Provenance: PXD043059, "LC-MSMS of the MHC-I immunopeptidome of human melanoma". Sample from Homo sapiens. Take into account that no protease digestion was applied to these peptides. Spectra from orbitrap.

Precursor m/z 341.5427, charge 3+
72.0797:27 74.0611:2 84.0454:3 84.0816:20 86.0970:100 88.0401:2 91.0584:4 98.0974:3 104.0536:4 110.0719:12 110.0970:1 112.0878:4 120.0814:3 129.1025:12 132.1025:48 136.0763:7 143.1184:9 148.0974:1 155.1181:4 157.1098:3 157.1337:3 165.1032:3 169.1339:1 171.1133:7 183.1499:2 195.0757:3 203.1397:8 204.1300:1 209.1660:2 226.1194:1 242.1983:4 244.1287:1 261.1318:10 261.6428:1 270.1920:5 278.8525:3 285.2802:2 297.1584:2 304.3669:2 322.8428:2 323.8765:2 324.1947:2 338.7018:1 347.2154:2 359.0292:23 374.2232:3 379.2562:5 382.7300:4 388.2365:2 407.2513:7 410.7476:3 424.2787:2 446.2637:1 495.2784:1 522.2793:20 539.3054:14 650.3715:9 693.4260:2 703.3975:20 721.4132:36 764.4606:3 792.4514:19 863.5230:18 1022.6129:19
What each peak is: immonium V (72.0797); immonium K-17 (84.0816); immonium L/I (86.0970); immonium D (88.0401); immonium H (110.0719); immonium R-17 (112.0878); y1 (132.1025); int. AV-28 (143.1184); int. AV (171.1133); y2 (203.1397); b3^2+ (204.1300); a2 (242.1983); int. DK (244.1287); b4^2+ (261.6428); b2 (270.1920); a3 (379.2562); b3 (407.2513); b7^2+ (410.7476); b8^2+ (446.2637); b4 (522.2793); b5 (650.3715); b6-18 (703.3975); b6 (721.4132); precursor (1022.6129)
Possible peptides: {"RIHDKAVAL": 0.99}
Elemental formula: C45H79N15O12
Calculated mass: 1021.6033 Da
Bonds covered: 7 of 8
Protein: Myomegalin (PDE4DIP, Q5VU43)
Position in protein: 480-488
Taxon: Homo sapiens
Precursor neutral mass: 1021.606 Da